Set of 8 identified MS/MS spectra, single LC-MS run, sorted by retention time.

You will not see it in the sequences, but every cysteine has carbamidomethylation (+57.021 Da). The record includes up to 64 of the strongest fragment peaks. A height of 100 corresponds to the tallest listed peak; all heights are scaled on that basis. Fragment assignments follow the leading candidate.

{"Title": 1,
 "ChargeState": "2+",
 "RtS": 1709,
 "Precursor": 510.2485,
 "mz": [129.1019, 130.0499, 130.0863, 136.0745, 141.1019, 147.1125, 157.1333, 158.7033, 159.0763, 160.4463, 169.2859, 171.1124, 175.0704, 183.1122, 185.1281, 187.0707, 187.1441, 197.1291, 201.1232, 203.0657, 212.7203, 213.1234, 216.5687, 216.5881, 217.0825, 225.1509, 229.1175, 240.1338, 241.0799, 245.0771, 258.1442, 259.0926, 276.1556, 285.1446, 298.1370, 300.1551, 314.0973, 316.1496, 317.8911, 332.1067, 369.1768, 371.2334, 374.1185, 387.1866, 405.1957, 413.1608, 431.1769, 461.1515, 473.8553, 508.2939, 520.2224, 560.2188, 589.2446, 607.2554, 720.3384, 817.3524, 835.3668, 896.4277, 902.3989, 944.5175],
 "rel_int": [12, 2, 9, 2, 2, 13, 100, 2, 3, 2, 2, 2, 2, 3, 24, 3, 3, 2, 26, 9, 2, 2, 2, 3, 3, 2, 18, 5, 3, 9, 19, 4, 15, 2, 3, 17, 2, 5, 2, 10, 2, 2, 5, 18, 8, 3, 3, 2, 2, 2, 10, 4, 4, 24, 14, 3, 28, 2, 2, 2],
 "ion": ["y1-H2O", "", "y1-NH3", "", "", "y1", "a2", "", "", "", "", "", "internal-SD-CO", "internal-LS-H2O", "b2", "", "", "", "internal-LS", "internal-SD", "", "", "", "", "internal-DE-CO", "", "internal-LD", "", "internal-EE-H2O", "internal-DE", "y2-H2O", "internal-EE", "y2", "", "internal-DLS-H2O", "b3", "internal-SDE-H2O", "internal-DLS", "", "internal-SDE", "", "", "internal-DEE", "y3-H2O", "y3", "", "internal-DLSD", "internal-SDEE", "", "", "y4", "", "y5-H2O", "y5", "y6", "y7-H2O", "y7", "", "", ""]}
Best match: ALDLSDEEK, probability 99%
Mods: none; Formula: C42H70N10O19; Matched intensity: 87%; Backbone bonds with an ion: 7 of 8; Protein: Ribosome-binding ATPase YchF (engD, B4EVR0); Order not fixed by the main ion series: A1-L2

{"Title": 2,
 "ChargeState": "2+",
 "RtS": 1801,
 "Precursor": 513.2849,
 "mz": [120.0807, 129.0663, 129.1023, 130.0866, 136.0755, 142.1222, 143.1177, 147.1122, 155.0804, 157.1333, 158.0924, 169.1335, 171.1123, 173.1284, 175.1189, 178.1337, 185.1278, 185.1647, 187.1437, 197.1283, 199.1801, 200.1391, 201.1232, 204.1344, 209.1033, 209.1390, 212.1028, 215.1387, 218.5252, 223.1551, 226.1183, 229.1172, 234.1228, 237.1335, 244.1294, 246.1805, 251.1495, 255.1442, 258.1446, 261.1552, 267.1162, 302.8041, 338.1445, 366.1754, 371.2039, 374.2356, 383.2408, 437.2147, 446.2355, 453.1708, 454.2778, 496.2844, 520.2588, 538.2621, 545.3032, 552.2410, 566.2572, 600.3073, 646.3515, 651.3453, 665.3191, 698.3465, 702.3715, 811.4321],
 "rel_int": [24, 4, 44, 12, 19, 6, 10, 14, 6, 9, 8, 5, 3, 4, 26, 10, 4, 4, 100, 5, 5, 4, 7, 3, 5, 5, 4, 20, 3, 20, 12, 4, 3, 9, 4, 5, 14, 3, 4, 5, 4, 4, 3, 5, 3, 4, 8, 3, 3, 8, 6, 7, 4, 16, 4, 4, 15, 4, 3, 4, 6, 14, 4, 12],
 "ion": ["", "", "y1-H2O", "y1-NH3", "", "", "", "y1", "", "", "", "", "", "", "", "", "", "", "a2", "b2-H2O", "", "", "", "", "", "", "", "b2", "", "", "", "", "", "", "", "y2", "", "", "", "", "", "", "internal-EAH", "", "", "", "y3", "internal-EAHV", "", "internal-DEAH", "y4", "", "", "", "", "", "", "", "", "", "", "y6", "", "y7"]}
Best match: TLLDEAHVK, probability 99%
Mods: none; Formula: C45H76N12O15; Matched intensity: 42%; Backbone bonds with an ion: 6 of 8; Order not fixed by the main ion series: T1-L2, D4-E5

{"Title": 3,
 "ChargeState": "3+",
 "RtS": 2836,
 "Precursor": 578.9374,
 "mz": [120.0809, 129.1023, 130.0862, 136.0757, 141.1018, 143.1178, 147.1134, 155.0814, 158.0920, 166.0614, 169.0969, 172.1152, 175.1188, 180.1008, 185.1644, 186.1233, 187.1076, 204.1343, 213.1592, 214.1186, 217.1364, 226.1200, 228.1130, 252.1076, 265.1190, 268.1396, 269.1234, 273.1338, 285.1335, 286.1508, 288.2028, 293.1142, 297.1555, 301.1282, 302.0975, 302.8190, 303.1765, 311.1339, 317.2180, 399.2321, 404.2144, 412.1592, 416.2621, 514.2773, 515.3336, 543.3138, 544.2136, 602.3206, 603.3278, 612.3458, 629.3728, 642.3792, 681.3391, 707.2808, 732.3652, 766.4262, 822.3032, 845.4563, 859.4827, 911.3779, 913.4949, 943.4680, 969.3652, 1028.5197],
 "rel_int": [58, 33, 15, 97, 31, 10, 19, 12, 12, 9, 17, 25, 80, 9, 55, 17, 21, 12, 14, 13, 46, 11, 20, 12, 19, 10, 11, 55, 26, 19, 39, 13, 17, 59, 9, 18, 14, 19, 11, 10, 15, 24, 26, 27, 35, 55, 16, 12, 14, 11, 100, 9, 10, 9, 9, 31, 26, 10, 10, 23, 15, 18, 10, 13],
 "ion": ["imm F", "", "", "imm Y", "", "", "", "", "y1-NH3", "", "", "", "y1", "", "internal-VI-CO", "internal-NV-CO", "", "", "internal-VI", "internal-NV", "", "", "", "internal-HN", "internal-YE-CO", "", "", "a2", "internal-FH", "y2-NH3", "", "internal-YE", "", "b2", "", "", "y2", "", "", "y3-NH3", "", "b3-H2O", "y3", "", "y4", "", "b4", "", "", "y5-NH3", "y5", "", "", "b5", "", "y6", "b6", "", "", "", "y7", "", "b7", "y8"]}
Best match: HYENYDFHNVIQR, probability 99%
Mods: none; Formula: C78H107N23O23; Matched intensity: 58%; Backbone bonds with an ion: 10 of 12; Protein: Isoleucine--tRNA ligase (ileS, B4F2T5); Order not fixed by the main ion series: H1-Y2, E3-N4

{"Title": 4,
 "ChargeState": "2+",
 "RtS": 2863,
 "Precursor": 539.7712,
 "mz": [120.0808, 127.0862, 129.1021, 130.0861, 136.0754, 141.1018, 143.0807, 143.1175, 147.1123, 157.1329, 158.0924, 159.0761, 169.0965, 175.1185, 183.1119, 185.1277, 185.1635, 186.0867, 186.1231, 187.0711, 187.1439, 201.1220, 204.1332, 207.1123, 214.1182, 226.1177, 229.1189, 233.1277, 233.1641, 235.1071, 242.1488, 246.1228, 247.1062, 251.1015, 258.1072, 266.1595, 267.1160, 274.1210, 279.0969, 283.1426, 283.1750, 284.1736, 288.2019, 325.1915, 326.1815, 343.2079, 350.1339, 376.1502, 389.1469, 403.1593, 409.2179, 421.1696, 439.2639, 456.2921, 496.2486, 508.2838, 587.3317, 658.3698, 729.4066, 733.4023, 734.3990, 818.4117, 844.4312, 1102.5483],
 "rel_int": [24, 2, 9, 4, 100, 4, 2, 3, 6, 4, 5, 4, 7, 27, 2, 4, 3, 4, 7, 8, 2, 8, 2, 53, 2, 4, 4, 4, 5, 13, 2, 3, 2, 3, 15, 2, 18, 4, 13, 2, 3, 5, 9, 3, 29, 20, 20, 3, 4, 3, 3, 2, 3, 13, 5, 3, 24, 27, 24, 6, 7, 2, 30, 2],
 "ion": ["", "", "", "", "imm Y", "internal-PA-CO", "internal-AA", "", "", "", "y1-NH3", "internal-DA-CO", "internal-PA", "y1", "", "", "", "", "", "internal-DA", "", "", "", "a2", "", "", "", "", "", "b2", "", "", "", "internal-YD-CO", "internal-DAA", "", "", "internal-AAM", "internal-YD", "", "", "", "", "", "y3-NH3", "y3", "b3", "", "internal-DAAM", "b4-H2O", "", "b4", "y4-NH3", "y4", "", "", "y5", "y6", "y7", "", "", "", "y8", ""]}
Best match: AYDAAMLPAR, probability 99%
Mods: none; Formula: C47H75N13O14S; Matched intensity: 72%; Backbone bonds with an ion: 7 of 9; Protein: Protease 3 (ptrA, B4F2F8); Order not fixed by the main ion series: A1-Y2, P8-A9

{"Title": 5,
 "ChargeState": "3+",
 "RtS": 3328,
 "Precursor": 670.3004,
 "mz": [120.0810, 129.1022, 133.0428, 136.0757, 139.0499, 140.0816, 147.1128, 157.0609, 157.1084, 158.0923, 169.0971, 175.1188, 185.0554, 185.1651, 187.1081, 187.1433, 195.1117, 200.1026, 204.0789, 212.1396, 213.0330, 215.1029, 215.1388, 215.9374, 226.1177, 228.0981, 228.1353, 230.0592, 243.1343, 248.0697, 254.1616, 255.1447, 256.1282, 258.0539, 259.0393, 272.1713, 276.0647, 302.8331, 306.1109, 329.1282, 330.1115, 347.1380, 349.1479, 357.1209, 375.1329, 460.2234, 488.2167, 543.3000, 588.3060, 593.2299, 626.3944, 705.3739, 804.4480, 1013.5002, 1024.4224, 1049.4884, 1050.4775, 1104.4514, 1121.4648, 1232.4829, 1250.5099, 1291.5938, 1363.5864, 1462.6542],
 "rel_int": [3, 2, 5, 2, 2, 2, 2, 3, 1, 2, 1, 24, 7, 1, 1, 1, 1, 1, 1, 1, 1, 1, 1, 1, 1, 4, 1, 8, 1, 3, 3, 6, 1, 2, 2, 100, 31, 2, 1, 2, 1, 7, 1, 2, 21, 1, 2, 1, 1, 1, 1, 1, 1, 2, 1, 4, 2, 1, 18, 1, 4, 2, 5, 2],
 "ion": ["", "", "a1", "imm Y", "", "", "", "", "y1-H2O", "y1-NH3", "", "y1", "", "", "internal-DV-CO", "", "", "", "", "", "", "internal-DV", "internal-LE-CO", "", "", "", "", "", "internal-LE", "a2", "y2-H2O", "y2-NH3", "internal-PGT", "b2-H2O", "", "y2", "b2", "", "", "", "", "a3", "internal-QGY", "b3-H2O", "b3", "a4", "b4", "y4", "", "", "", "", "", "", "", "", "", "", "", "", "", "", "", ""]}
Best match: CDVLEPGTMQGYDRDPR, probability 90%
Mods: only the fixed ones; Formula: C82H129N25O30S2; Matched intensity: 69%; Backbone bonds with an ion: 6 of 16; Protein: Glutamine synthetase (glnA, B4EZI4); Order not fixed by the main ion series: C1-D2, E5-D13, R14-D15

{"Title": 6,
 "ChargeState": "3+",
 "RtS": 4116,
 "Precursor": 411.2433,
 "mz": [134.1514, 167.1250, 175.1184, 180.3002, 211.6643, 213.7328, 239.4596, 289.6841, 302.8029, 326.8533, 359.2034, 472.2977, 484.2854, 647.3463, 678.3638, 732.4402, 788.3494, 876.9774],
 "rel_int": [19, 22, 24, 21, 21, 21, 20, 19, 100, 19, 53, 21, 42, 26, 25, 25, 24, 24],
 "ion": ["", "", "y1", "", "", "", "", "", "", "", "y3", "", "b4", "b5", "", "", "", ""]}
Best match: VRLDYIIPSR, probability 90%
Mods: none; Formula: C56H94N16O15; Matched intensity: 27%; Backbone bonds with an ion: 4 of 9; Protein: Large ribosomal subunit assembly factor BipA (typA, B4EZC1); Order not fixed by the main ion series: V1-D4, P8-S9

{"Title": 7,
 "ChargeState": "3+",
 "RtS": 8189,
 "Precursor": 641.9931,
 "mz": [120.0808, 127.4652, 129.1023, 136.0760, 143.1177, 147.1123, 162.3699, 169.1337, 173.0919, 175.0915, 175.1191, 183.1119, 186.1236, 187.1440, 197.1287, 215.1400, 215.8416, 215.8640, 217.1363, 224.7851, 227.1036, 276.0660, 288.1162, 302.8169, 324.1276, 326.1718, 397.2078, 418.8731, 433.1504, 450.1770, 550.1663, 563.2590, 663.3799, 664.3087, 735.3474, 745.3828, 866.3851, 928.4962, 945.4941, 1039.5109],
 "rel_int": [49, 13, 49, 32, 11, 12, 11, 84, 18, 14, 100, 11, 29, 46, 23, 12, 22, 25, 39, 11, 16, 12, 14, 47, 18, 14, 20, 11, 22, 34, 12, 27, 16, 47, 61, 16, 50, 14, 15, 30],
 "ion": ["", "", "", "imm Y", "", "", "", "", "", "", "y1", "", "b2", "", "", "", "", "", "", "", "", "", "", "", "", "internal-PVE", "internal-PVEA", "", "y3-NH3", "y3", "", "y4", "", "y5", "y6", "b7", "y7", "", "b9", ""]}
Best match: GKYPVEAVTIMATICDR, probability 99%
Mods: only the fixed ones; Formula: C83H138N22O26S2; Matched intensity: 42%; Backbone bonds with an ion: 9 of 16; Protein: Pyruvate kinase (pykF, B4EWN5); Order not fixed by the main ion series: G1-K2, Y3-A7, V8-T9, C15-D16

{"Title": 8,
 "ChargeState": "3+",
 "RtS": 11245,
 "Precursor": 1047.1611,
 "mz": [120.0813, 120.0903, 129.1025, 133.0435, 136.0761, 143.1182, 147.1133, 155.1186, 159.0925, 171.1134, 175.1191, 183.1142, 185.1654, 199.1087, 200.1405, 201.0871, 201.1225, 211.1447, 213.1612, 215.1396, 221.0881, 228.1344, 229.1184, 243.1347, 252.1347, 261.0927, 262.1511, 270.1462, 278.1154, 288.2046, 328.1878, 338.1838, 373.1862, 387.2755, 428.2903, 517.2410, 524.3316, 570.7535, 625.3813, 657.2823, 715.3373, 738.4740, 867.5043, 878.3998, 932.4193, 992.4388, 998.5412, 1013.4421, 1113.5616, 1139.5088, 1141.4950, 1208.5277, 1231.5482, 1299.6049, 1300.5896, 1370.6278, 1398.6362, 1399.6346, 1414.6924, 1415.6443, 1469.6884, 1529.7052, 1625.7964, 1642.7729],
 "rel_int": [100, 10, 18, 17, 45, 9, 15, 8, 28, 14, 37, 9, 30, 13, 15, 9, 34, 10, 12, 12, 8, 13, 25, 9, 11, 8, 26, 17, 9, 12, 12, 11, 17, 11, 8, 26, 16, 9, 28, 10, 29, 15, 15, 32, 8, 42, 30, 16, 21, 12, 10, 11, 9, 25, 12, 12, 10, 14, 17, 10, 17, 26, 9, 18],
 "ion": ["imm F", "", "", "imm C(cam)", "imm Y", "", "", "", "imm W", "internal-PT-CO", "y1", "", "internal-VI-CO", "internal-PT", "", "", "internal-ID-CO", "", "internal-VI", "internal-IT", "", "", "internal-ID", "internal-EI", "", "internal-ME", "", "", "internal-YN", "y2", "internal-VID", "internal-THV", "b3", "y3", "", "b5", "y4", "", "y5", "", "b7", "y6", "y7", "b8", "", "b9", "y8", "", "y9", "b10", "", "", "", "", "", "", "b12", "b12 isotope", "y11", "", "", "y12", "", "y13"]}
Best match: RTDGSPTYNFCVVIDDWDMEITHVIR, probability 99%
Mods: only the fixed ones; Formula: C137H207N37O44S2; Matched intensity: 70%; Backbone bonds with an ion: 19 of 25; Protein: Glutamate--tRNA ligase (gltX, B4EZQ7); Order not fixed by the main ion series: R1-D3, G4-S5, P6-T7, C11-V12, D16-W17

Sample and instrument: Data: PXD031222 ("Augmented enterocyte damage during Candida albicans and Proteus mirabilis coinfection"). Species listed for the study: Candida albicans and Proteus mirabilis HI4320. Sample conditions: strain: HI4320; medium: KBM cell culture medium; treatment: none (unconditioned medium); time: 5 h. Digest: trypsin. The data come from Q Exactive HF.